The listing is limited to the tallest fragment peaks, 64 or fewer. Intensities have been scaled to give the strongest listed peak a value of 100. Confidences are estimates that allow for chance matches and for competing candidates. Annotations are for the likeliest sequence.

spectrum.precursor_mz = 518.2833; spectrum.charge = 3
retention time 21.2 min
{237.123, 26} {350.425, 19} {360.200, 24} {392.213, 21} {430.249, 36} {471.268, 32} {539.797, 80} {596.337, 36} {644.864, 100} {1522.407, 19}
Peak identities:
- 644.86: y12²⁺
- 539.80: y10²⁺
- 596.34: y11²⁺
- 430.25: y12³⁺
- 471.27: y9²⁺
- 237.12: a2
Sequence: YTPIHGSGNVPVRR
Est. probability: 0.90
Precursor error: +0.7 ppm | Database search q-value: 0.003

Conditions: Source species: Eubacterium maltosivorans. Sample details: material: cells; medium: basal medium with 2.5 g/L peptone and 2.5 g/L yeast extract; treatment: choline; dose: 20 mM; time: late exponential phase. Proteins were digested with trypsin. Instrument: Orbitrap Exploris 480; fragmentation: HCD.